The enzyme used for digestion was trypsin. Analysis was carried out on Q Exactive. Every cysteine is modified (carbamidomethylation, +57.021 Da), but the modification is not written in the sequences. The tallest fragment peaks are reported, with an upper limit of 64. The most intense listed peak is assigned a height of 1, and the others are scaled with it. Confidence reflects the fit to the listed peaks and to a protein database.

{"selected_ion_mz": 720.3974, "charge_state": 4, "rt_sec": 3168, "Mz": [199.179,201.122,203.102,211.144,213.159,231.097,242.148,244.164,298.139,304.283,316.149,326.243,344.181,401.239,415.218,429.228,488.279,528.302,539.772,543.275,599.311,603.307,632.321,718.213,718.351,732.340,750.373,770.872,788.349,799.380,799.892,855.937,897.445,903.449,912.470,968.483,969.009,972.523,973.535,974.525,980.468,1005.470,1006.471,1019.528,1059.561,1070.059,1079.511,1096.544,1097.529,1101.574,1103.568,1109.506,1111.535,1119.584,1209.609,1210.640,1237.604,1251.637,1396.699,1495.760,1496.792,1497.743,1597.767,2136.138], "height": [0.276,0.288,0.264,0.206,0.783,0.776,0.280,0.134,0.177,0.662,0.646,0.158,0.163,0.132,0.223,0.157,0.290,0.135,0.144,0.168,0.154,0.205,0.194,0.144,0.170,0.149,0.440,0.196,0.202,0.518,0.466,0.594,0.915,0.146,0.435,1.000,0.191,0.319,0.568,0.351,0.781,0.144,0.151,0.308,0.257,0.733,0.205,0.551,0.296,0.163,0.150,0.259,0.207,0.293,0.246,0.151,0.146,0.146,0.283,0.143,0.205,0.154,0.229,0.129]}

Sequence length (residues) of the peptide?
The peptide has 26 residues.

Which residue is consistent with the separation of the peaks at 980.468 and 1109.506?
The gap comes to 129.038. The residue that fits is glutamate (E), residue mass 129.043.

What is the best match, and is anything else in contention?
IVISDLVTTLLLGTTTKEPNHSCPLR
Est. probability: 99%

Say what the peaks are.
213.159 b2, 298.139 int ISD-18, 316.149 int ISD, 326.243 b3, 415.218 int VISD, 528.302 b5, 632.321 y5, 770.872 y13^2, 799.380 y14^2, 855.937 y15^2, 903.449 y16-18^2, 912.470 y16^2, 969.009 y17^2, 980.468 y8, 1019.528 y18^2, 1070.059 y19^2, 1109.506 y9, 1119.584 y20^2, 1237.604 y10, 1597.767 y14

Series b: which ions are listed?
b2, b3 and b5.

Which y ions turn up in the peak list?
y5, y8, y9, y10, y13, y14, y15, y16, y17, y18, y19 and y20.

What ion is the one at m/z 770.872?
m/z 770.872: y13^2, the last 13 residues (TTTKEPNHSCPLR), charge 2+.